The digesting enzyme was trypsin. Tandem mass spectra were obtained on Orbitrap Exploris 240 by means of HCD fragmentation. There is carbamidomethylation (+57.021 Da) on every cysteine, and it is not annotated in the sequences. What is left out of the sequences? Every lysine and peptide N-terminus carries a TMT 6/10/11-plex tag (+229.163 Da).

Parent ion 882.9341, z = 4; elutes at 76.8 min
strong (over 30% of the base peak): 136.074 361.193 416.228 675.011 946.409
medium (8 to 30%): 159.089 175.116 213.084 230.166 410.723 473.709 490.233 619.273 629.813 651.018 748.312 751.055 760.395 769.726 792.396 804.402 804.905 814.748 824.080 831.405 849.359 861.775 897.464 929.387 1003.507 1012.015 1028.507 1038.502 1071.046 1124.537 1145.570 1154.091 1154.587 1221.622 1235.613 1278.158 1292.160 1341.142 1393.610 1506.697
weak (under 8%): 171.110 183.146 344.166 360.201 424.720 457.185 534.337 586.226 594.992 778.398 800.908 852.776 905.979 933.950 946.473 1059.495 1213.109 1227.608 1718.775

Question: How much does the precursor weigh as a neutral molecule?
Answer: Computed: 3527.707 Da. Method: (m/z − 1.00728) × 4.

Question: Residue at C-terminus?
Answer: Arginine, written R.

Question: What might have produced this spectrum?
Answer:
1) ADFREPNAQVSRPIPDIGGGYIPTEEEWR, near certain

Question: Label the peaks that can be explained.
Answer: 136.074 immonium Y; 159.089 immonium W; 171.110 int IG; 175.116 y1; 213.084 int PD; 230.166 tag ion; 344.166 y2-NH3; 360.201 b4++; 361.193 y2; 416.228 b2; 424.720 b5++; 457.185 int PTEE; 473.709 y7++; 490.233 y3; 586.226 int PTEEE; 619.273 y4; 629.813 b9++; 675.011 b16+++; 748.312 y5; 769.726 b20+++; 792.396 b12-NH3++; 800.908 b12++; 824.080 b21+++; 831.405 b5-NH3; 849.359 y6; 861.775 b22+++; 897.464 b14-NH3++; 905.979 b14++; 929.387 y7-NH3; 946.409 y7; 1003.507 b16-NH3++; 1012.015 b16++; 1038.502 y27+++; 1059.495 y8; 1145.570 b20-NH3++; 1154.091 b20++; 1154.587 b20++ isotope; 1235.613 y22++; 1292.160 b22++; 1341.142 y24++; 1393.610 y12; 1506.697 y13; 1718.775 y15

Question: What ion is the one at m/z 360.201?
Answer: It is b4++ at m/z 360.201: the first 4 residues (ADFR), charge 2+.

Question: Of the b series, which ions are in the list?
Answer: b2, b4, b5, b9, b12, b14, b16, b20, b21 and b22.

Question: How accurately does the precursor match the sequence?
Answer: The calculated m/z comes out at 882.9482, for an error of -16.0 ppm.

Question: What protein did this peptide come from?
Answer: OCIA domain-containing protein 1 (Ociad1, Q9CRD0), residues 5 to 33.